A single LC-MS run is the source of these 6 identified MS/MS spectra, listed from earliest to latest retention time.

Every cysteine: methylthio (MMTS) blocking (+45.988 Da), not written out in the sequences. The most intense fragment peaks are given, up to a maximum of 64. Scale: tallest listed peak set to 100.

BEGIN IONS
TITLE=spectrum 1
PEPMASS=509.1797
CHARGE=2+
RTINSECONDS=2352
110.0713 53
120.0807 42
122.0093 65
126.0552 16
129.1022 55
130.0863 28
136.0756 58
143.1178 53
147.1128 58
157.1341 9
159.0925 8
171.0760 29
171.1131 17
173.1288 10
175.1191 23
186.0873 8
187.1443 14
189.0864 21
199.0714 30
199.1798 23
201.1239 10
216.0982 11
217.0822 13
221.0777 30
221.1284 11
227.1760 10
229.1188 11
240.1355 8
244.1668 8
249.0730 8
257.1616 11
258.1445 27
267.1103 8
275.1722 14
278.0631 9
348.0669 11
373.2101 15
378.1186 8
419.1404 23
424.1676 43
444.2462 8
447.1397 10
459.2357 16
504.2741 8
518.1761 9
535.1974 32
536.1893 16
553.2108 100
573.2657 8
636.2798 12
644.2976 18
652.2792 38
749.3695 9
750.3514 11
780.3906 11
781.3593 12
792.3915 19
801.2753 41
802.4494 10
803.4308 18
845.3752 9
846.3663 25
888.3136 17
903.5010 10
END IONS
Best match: ESCVECQK
How sure: 99%
Modified residues: only the fixed ones
Chemical formula: C37H64N10O15S4
Explained intensity: 41%
Cleavages seen: 7 of 7
Marked peaks:
147.1128,y1+
275.1722,y2+
424.1676,y3+
553.2108,y4+
652.2792,y5+
801.2753,y6+
888.3136,y7+
217.0822,b2+
129.1022,y1-H2O+
130.0863,y1-NH3+
257.1616,y2-H2O+
258.1445,y2-NH3+
535.1974,y4-H2O+
536.1893,y4-NH3+
199.0714,b2-H2O+
348.0669,b3-H2O+
447.1397,b4-H2O+
189.0864,a2+

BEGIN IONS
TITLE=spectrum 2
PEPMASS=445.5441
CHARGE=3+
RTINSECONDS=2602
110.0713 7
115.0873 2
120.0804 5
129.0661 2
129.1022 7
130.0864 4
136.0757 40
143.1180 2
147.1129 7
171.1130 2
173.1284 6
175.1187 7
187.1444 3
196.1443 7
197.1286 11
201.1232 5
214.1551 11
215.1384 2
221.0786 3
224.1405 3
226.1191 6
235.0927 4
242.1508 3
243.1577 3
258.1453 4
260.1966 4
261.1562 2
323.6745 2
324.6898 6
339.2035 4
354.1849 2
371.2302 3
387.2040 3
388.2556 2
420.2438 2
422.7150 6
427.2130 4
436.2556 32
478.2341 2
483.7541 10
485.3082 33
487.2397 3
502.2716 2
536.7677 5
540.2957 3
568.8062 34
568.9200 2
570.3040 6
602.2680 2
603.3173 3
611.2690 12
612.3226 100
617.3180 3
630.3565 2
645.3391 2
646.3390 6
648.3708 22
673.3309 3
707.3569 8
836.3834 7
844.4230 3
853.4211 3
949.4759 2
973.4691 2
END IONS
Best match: ICVEHHTFFR
How sure: 90%
Modified residues: only the fixed ones
Chemical formula: C60H87N17O14S2
Explained intensity: 14%
Cleavages seen: 7 of 9
Marked peaks:
175.1187,y1+
570.3040,y4+
707.3569,y5+
354.1849,y5++
844.4230,y6+
422.7150,y6++
973.4691,y7+
487.2397,y7++
536.7677,y8++
611.2690,y9++
478.2341,y7-H2O++
602.2680,y9-H2O++
235.0927,a2+
110.0713,imm H
120.0804,imm F

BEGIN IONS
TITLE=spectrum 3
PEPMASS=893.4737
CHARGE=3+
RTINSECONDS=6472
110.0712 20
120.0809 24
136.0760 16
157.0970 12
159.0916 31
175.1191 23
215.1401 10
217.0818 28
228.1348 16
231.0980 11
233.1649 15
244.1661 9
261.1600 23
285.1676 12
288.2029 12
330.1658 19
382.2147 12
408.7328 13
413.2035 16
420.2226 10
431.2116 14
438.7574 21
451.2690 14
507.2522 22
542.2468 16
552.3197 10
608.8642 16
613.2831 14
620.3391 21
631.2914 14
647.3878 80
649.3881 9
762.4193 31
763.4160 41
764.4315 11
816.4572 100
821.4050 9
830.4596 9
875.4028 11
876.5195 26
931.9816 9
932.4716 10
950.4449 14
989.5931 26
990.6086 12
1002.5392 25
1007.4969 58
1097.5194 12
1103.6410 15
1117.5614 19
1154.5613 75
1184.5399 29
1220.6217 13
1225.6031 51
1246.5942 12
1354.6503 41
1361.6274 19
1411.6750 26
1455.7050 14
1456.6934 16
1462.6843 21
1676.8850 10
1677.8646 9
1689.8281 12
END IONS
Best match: RQPPVANLINLTDEDWPVLSSGTR
How sure: 99%
Modified residues: none
Chemical formula: C117H188N34O38
Explained intensity: 40%
Cleavages seen: 17 of 23
Marked peaks:
175.1191,y1+
420.2226,y4+
507.2522,y5+
620.3391,y6+
816.4572,y8+
408.7328,y8++
1002.5392,y9+
1117.5614,y10+
1246.5942,y11+
1361.6274,y12+
1462.6843,y13+
1689.8281,y15+
285.1676,b2+
382.2147,b3+
649.3881,b6+
763.4160,b7+
876.5195,b8+
438.7574,b8++
989.5931,b9+
1103.6410,b10+
552.3197,b10++
608.8642,b11++
1676.8850,b15+
931.9816,b16++
330.1658,internal-LTD
159.0916,imm W

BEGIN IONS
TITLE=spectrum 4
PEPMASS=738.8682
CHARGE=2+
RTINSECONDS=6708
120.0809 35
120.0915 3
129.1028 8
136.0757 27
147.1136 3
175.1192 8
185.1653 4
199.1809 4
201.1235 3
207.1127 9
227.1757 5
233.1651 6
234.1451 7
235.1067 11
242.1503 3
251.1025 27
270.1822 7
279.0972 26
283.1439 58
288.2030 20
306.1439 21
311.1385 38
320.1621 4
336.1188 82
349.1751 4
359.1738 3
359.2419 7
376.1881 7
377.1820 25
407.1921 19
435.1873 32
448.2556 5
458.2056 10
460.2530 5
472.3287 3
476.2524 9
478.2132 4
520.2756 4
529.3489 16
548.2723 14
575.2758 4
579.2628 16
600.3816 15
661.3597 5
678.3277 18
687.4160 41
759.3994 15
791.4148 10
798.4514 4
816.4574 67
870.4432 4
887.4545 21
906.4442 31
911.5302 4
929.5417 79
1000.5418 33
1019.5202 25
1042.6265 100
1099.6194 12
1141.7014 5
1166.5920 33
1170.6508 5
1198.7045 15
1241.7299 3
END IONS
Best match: FYFLDIVTEDSK
How sure: 99%
Modified residues: none
Chemical formula: C70H101N13O22
Explained intensity: 29%
Cleavages seen: 10 of 11
Marked peaks:
147.1136,y1+
234.1451,y2+
349.1751,y3+
478.2132,y4+
579.2628,y5+
678.3277,y6+
791.4148,y7+
906.4442,y8+
1019.5202,y9+
1166.5920,y10+
311.1385,b2+
458.2056,b3+
129.1028,y1-H2O+
283.1439,a2+
376.1881,internal-FLD
120.0809,imm F
136.0757,imm Y
Likely also present: SFAAVIQALDGDIR/2 at m/z 738.40, with y1+ 175.1192, b2+ 235.1067, y2+ 288.2030, b3+ 306.1439, b4+ 377.1820, y4+ 460.2530, b5+ 476.2524, y5+ 575.2758, y7+ 759.3994, y8+ 887.4545, y9+ 1000.5418, y11+ 1170.6508

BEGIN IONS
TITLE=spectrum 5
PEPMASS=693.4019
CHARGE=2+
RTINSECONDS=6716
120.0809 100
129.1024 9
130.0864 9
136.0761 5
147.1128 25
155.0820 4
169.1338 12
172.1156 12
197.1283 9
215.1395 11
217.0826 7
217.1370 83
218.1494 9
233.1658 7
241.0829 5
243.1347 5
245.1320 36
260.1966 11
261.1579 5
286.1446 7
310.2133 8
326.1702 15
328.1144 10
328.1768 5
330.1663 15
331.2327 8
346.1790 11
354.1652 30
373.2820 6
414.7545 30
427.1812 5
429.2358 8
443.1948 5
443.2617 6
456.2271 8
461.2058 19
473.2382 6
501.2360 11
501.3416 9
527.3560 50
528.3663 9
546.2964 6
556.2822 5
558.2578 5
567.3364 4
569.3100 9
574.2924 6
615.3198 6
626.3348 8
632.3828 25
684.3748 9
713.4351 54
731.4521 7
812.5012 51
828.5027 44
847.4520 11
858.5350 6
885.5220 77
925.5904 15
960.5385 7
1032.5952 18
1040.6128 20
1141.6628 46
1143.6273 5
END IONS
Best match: MLTDIVWPVIAK
How sure: 99%
Modified residues: none
Chemical formula: C66H108N14O16S
Explained intensity: 49%
Cleavages seen: 9 of 11
Marked peaks:
147.1128,y1+
218.1494,y2+
331.2327,y3+
527.3560,y5+
713.4351,y6+
812.5012,y7+
925.5904,y8+
1040.6128,y9+
1141.6628,y10+
245.1320,b2+
346.1790,b3+
461.2058,b4+
574.2924,b5+
129.1024,y1-H2O+
130.0864,y1-NH3+
443.1948,b4-H2O+
556.2822,b5-H2O+
217.1370,a2+
546.2964,a5+
169.1338,internal-PV-CO
197.1283,internal-PV
215.1395,internal-LT
217.0826,internal-TD
310.2133,internal-PVI
330.1663,internal-LTD
429.2358,internal-TDIV

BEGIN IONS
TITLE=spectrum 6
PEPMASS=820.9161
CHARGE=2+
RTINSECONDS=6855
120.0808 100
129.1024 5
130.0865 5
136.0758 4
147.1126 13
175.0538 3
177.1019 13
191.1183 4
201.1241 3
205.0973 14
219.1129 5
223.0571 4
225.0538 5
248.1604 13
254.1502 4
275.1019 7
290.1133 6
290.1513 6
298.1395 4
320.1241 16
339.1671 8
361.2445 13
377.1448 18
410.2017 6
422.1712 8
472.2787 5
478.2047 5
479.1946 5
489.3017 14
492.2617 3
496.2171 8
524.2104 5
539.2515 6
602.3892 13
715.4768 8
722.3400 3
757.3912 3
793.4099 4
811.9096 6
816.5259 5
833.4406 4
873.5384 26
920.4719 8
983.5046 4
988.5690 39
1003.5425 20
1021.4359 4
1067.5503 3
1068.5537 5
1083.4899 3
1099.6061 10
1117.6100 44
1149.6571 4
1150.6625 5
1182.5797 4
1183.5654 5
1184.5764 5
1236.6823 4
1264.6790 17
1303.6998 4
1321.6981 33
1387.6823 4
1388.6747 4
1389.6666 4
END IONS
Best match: DGFGFEDGTLLQLTK
How sure: 99%
Modified residues: none
Chemical formula: C74H113N17O25
Explained intensity: 70%
Cleavages seen: 12 of 14
Marked peaks:
147.1126,y1+
248.1604,y2+
361.2445,y3+
489.3017,y4+
602.3892,y5+
715.4768,y6+
816.5259,y7+
873.5384,y8+
988.5690,y9+
1117.6100,y10+
1264.6790,y11+
1321.6981,y12+
320.1241,b3+
377.1448,b4+
524.2104,b5+
129.1024,y1-H2O+
130.0865,y1-NH3+
472.2787,y4-NH3+
1099.6061,y10-H2O+
1303.6998,y12-H2O+
1021.4359,b10-H2O+
496.2171,a5+
811.9096,parent-H2O++
177.1019,internal-GF-CO
205.0973,internal-GF
120.0808,imm F

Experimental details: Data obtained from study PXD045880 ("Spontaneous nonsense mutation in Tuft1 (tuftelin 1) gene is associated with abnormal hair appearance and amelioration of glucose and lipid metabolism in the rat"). The sample material stems from Rattus norvegicus. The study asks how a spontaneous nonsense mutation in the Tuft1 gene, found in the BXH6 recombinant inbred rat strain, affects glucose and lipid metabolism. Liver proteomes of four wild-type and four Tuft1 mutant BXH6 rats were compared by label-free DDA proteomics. Recorded for this sample: strain: BXH6 recombinant inbred; material: liver; genotype: Tuft1 nonsense mutant. Cleavage enzyme: trypsin. Mass spectrometer Orbitrap Exploris 480, fragmentation HCD.